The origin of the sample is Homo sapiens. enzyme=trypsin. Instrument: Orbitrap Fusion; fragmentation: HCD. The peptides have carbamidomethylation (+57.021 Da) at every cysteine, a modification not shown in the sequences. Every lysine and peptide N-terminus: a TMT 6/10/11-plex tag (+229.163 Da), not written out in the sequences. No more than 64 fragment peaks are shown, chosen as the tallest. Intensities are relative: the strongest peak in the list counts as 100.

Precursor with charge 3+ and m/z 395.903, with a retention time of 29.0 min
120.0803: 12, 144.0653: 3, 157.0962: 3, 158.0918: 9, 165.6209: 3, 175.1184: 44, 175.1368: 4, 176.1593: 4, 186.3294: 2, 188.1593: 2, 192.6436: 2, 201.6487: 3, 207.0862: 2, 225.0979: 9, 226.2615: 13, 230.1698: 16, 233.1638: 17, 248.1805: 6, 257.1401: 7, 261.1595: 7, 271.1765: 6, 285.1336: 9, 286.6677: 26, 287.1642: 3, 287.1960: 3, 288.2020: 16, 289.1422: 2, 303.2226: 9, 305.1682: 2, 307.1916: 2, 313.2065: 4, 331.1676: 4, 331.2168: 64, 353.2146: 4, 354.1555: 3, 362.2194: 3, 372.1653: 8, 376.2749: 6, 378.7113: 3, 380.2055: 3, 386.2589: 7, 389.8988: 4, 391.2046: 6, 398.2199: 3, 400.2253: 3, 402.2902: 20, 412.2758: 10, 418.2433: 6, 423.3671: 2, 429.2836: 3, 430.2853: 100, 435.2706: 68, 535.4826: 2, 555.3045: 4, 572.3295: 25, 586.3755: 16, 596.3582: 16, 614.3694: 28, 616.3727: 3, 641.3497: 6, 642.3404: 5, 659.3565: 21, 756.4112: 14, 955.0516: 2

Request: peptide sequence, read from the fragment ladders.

From precursor m/z 395.903 and charge 3+, the neutral mass comes to 1184.687 Da.

y series, read from the C-terminus, beginning at water plus a proton (19.018):
y1 175.1184: +156.1006 = R
y2 288.2020: +113.0836 = L/I
y3 435.2706: +147.0686 = F
y4 572.3295: +137.0589 = H
y5 659.3565: +87.0270 = S
y6 756.4112: +97.0547 = P
Last y ion to whole peptide (MH+): 429.28 = a gap that fits L/I + S, or T + V, after taking off the terminal +229.16 (order open)

Take a proton (1.007) as the start and read the b series from the N-terminus:
b1 331.2168: +330.2095 = T with the terminal +229.16
b2 430.2853: +99.0685 = V
b4 614.3694: +184.0841 = a gap that fits P + S (order open)

Peptide: TVPSHFIR | calculated mass: 1184.687 Da. Caveat: nothing in these steps tells L from I.

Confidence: 0.99
Fragment annotation: F immonium = 120.0803, y1-NH3 = 158.0918, y1 = 175.1184, int(SH-H2O) = 207.0862, int(SH) = 225.0979, cleaved tag = 230.1698, int(FI-CO) = 233.1638, int(HF-CO) = 257.1401, int(FI) = 261.1595, y2-NH3 = 271.1765, int(HF) = 285.1336, y4^2+ = 286.6677, y2 = 288.2020, a1 = 303.2226, b1 = 331.2168, int(SHF-H2O) = 354.1555, int(SHF) = 372.1653, y6^2+ = 378.7113, p-H2O^3+ = 389.8988, int(HFI) = 398.2199, a2 = 402.2902, b2-H2O = 412.2758, y3-NH3 = 418.2433, b2 = 430.2853, y3 = 435.2706, y4-NH3 = 555.3045, y4 = 572.3295, a4 = 586.3755, b4-H2O = 596.3582, b4 = 614.3694, y5-H2O = 641.3497, y5-NH3 = 642.3404, y5 = 659.3565, y6 = 756.4112